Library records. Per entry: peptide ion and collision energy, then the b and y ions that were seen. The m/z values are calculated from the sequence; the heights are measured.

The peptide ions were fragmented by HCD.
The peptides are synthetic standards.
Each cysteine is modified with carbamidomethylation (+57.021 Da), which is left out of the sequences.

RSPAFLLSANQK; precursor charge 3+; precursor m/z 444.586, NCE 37
138.089 1 y2^2+
147.113 4 y1
171.100 1 b3^2+
195.111 1 y3^2+
206.619 1 b4^2+
244.140 7 b2
275.171 9 y2
280.153 1 b5^2+
330.687 1 y6^2+
336.695 1 b6^2+
389.214 15 y3
412.230 56 b4
460.251 14 y4
547.283 48 y5
559.299 100 b5
660.367 18 y6
672.383 33 b6
773.452 2 y7
785.467 1 b7

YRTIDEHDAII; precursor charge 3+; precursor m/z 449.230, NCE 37
132.102 32 y1
320.172 2 b2
458.220 23 b7^2+
515.733 100 b8^2+
534.303 2 b4
551.252 8 b9^2+
649.330 42 b5
778.373 44 b6
1030.459 3 b8

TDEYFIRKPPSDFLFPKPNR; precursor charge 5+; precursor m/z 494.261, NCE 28
175.119 16 y1
193.611 11 y3^2+
217.082 62 b2
306.185 25 y5^2+
346.124 5 b3
386.215 100 y3
436.261 9 y7^2+
472.254 43 y12^3+
509.795 10 y8^2+
566.986 9 y14^3+
567.309 13 y9^2+
604.681 10 y15^3+
611.362 56 y5
653.704 45 y16^3+
659.351 30 y11^2+
707.878 20 y12^2+
708.058 54 y17^3+
758.431 8 y6
798.888 11 b13^2+

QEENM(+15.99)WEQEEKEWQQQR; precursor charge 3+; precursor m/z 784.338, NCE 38
175.119 32 y1
258.108 23 b2
303.178 17 y2
387.151 8 b3
431.236 33 y3
501.759 9 y7^2+
559.295 46 y4
694.831 3 y10^2+
745.374 100 y5
759.353 7 y11^2+
852.392 12 y12^2+
874.417 86 y6
1002.512 38 y7
1131.554 29 y8
1260.597 21 y9
1388.655 10 y10
1517.698 7 y11

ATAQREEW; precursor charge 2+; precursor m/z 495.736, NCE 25
173.092 38 b2
205.097 38 y1
244.129 1 b3
329.169 1 b6^2+
334.140 2 y2
372.188 2 b4
374.175 1 y5^2+
393.691 5 b7^2+
409.693 20 y6^2+
460.217 18 y7^2+
463.182 1 y3
528.289 5 b5
619.283 15 y4
657.331 10 b6
747.342 30 y5
786.374 57 b7
818.379 100 y6
919.427 8 y7

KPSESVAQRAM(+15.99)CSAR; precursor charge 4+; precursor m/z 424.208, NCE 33
157.097 3 b3^2+
175.119 15 y1
226.155 12 b2
246.156 5 y2
313.187 8 b3
333.188 7 y3
401.205 12 b11^3+
434.200 11 y7^2+
442.230 12 b4
490.226 5 y13^3+
493.219 18 y4
498.229 44 y8^2+
527.786 2 b10^2+
529.262 67 b5
533.748 100 y9^2+
583.282 5 y10^2+
601.303 3 b11^2+
626.798 2 y11^2+
628.330 22 b6
640.254 2 y5
711.291 3 y6

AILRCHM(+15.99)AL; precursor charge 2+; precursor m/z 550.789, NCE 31
132.102 3 y1
185.128 9 b2
203.139 4 y2
298.213 1 b3
350.174 10 y3
376.205 53 b6^2+
402.186 1 y6^2+
449.723 100 b7^2+
454.314 6 b4
458.728 8 y7^2+
485.241 50 b8^2+
487.233 3 y4
515.270 4 y8^2+
614.344 6 b5
647.264 2 y5
751.403 40 b6
803.365 6 y6
898.439 2 b7
916.449 11 y7

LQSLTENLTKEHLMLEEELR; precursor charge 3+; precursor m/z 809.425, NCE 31
175.119 8 y1
242.150 49 b2
288.203 18 y2
329.182 23 b3
417.246 5 y3
543.314 1 b5
546.288 10 y4
585.303 6 y9^2+
649.824 1 y10^2+
672.356 1 b6
675.331 14 y5
697.867 4 b12^2+
713.872 5 y11^2+
754.409 3 b13^2+
764.395 15 y12^2+
788.415 19 y6
819.930 1 b14^2+
820.937 8 y13^2+
877.959 20 y14^2+
919.455 36 y7
942.480 21 y15^2+
993.004 47 y16^2+
1032.539 20 y8
1049.546 20 y17^2+
1093.062 100 y18^2+
1157.091 3 y19^2+
1169.598 19 y9
1298.641 13 y10
1426.736 6 y11
1527.784 7 y12

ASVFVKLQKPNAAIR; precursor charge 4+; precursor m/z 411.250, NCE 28
159.076 31 b2
175.119 7 y1
180.124 1 y3^2+
215.642 1 y4^2+
257.161 2 y7^3+
258.145 1 b3
288.203 2 y2
321.190 29 y6^2+
337.542 1 y9^3+
359.240 4 y3
380.240 26 y10^3+
385.238 11 y7^2+
413.263 28 y11^3+
430.277 5 y4
449.267 6 y8^2+
462.286 100 y12^3+
495.308 60 y13^3+
504.282 1 b5
505.809 26 y9^2+
524.319 50 y14^3+
544.320 4 y5
549.837 1 b10^2+
569.856 39 y10^2+
619.391 20 y11^2+
641.373 20 y6
642.377 6 b12^2+
692.925 22 y12^2+
742.459 1 y13^2+
769.468 4 y7
897.526 3 y8
1010.611 2 y9
1138.705 1 y10

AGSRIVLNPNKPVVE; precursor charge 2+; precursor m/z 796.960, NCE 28
148.060 2 y1
247.129 18 y2
346.197 2 y3
372.199 3 b4
406.243 2 b8^2+
443.250 80 y4
454.769 2 b9^2+
485.283 3 b5
511.791 2 b10^2+
571.345 10 y5
575.838 5 b11^2+
584.352 13 b6
624.365 19 b12^2+
673.899 26 b13^2+
685.388 1 y6
697.436 32 b7
723.433 28 b14^2+
732.930 1 y13^2+
782.441 20 y7
811.478 100 b8
896.484 5 y8
908.531 2 b9
1009.568 3 y9
1022.574 26 b10
1150.669 94 b11

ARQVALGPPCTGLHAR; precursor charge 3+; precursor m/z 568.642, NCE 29
175.119 8 y1
192.111 3 y3^2+
246.156 3 y2
277.164 2 y5^2+
327.688 3 y6^2+
348.711 8 b7^2+
383.215 4 y3
397.238 10 b8^2+
407.703 2 y7^2+
445.764 2 b9^2+
455.272 5 b4
456.229 15 y8^2+
496.299 3 y4
504.756 61 y9^2+
525.779 2 b10^2+
526.310 16 b5
533.267 19 y10^2+
553.320 15 y5
589.809 2 y11^2+
639.394 19 b6
654.368 18 y6
696.415 100 b7
729.885 4 b14^2+
814.399 16 y7
911.452 74 y8
1008.504 6 y9
1050.551 2 b10
1065.526 6 y10

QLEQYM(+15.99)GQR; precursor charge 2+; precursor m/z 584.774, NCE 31
175.119 28 y1
242.150 31 b2
254.121 2 y4^2+
303.178 8 y2
335.652 8 y5^2+
360.199 88 y3
371.193 31 b3
399.682 8 y6^2+
464.203 7 y7^2+
499.251 2 b4
507.234 62 y4
520.745 3 y8^2+
670.298 93 y5
798.356 64 y6
927.399 100 y7
994.430 1 b8
1040.483 12 y8

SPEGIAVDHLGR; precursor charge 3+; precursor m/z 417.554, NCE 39
173.116 1 y3^2+
175.119 53 y1
185.092 34 b2
232.140 50 y2
241.645 45 y4^2+
299.159 25 y5^2+
314.135 4 b3
345.224 98 y3
348.693 19 y6^2+
371.156 3 b4
384.212 32 y7^2+
440.754 4 y8^2+
469.264 6 y9^2+
482.283 100 y4
484.240 1 b5
533.786 1 y10^2+
555.277 1 b6
597.310 55 y5
696.379 27 y6
767.416 48 y7
880.500 2 y8
937.521 4 y9
1066.564 2 y10

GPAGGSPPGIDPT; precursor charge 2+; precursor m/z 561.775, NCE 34
120.066 14 y1
155.081 9 b2
217.118 100 y2
226.119 6 b3
283.140 3 b4
332.145 12 y3
340.162 2 b5
427.194 6 b6
524.246 3 b7
599.304 3 y6
621.299 3 b8
678.321 10 b9
696.356 10 y7
791.405 11 b10
906.432 10 b11